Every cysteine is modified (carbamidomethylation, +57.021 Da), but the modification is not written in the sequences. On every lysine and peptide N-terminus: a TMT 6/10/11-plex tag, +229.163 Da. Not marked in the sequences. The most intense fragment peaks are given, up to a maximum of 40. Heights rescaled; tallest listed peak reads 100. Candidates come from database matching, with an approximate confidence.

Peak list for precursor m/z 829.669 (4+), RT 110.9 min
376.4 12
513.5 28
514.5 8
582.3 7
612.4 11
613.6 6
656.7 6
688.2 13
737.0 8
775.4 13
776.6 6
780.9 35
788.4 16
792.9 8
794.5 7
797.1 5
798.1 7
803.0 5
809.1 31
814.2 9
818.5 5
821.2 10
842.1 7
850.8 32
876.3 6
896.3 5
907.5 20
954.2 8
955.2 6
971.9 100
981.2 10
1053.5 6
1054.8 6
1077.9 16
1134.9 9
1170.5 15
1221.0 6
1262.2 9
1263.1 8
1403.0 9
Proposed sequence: ADEMYDKCIDLEPDNATTYVHK (0.99)
PTMs: only the fixed ones
Chemical formula: C136[13C]12H230N31[15N]3O47S2
Explained intensity: 65%
Source protein: Mitochondrial import receptor subunit TOM70 (TOMM70, O94826)
Precursor neutral mass: 3314.647 Da
Order not shown by the fragments: A1-D6, C8-I9, L11-E12, P13-D14
Peak labels: y1 = 376.4, y2 = 513.5, y2 M+1 = 514.5, y3 = 612.4, y3 M+1 = 613.6, b7++ = 656.7, y10++ = 688.2, y4 = 775.4, y16+++ = 788.4, b9++ = 792.9, y12++ = 809.1, b10++ = 850.8, b12++ = 971.9, b21+++ = 981.2, b14++ = 1077.9, b15++ = 1134.9, b16++ = 1170.5, b17++ = 1221.0, b18-H2O++ = 1262.2

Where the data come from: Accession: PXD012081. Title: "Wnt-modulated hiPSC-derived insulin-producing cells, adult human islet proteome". The sample was prepared from Homo sapiens. Recorded for this sample: run type: fraction series; material: hiPSC-derived pancreatic endocrine cells and adult pancreatic islets (mixed in TMT pool); extract: basic pH reversed-phase peptide fraction. Proteolytic enzyme: trypsin. For these measurements the instrument was Orbitrap Fusion and fragmentation was done by CID. Expect fragment mass errors of up to 0.5 m/z.